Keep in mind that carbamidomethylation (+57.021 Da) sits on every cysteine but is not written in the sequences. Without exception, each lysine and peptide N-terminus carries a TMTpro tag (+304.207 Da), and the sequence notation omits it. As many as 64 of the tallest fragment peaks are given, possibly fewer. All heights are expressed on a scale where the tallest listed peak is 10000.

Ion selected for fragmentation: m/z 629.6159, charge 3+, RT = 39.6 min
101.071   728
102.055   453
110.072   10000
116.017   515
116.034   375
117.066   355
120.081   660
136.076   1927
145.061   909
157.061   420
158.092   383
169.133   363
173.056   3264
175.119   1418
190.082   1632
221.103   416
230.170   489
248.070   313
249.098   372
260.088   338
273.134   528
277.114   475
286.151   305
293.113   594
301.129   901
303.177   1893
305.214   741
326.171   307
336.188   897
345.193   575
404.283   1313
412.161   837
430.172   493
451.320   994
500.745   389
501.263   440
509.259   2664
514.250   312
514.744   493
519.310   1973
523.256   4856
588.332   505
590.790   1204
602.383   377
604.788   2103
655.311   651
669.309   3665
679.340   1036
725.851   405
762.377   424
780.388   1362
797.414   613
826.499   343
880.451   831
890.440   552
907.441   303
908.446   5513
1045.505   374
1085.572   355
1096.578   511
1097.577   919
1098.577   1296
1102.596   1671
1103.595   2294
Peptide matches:
1. VDCTQHYELCSGN, very strong, 99%
Modified residues: only the fixed ones
Formula: C71[13C]7H120N20[15N]2O28S2
Precursor mass error: -0.0 ppm
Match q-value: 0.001
Precursor neutral mass: 1885.826 Da
Termini: one end was not made by the enzyme
Annotation: 190.082 -> y2, 277.114 -> y3, 404.283 -> b1, 519.310 -> b2, 679.340 -> b3, 780.388 -> b4, 908.446 -> b5, 1045.505 -> b6, 523.256 -> b6^2, 604.788 -> b7^2, 669.309 -> b8^2, 725.851 -> b9^2, 116.034 -> y1-NH3, 173.056 -> y2-NH3, 260.088 -> y3-NH3, 762.377 -> b4-H2O, 890.440 -> b5-H2O, 514.250 -> b6-H2O^2, 514.744 -> b6-NH3^2, 880.451 -> a5, 117.066 -> int(SG-CO), 145.061 -> int(SG), 248.070 -> int(CS), 273.134 -> int(HY-CO), 293.113 -> int(YE), 301.129 -> int(HY), 412.161 -> int(HYE-H2O), 430.172 -> int(HYE), 101.071 -> Imm-Q, 102.055 -> Imm-E, 110.072 -> Imm-H, 136.076 -> Imm-Y, 305.214 -> whole tag

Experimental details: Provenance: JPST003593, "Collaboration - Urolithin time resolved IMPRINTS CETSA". The analysed material came from Homo sapiens. Time-resolved IMPRINTS-CETSA was used to profile changes in protein thermal stability and abundance in HEK293 cells treated with urolithin. Cells from three biological replicates treated with DMSO or urolithin for 30 min, 2 h, 6 h and 12 h were heated and multiplexed with TMT16 labels, and each multiplex was fractionated before LC-MS. Sample details: strain: HEK293; material: cells; fraction: 2. Enzymatic digestion was performed using trypsin. Recorded with HCD fragmentation (instrument: Q Exactive).